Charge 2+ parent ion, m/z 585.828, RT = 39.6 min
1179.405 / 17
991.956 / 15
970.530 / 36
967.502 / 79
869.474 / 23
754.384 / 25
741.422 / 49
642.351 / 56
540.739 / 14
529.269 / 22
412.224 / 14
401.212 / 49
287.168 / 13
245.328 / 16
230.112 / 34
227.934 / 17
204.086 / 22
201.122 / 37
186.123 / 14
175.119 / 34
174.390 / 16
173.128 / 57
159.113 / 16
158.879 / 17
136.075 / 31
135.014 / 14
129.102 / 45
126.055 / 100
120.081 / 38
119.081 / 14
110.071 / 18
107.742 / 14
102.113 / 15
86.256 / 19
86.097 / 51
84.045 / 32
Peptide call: SLTQVLQPER
Est. probability: 99%
PTMs: none | Molecular formula: C50H87N15O17 | Theoretical neutral mass: 1169.6404 Da | Protein match: C2H2-type domain-containing protein (ASPBRDRAFT_38129, A0A1L9UVX4) | Order taken from the database: S1-L2, P8-E9
Assignments: 84.045 Imm-E-18; 86.097 Imm-L/I; 173.128 a_2; 175.119 y_1; 201.122 b_2; 401.212 y_3; 529.269 y_4; 642.351 y_5; 741.422 y_6; 869.474 y_7; 970.530 y_8

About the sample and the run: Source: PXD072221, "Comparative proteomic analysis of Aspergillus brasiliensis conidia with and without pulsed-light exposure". Species of origin: Aspergillus brasiliensis CBS 101740. Sample conditions: strain: CBS 101740; material: conidia; treatment: untreated control; dose: 0 J/cm2. The peptides come from proteins digested with trypsin. Instrument = Q Exactive HF.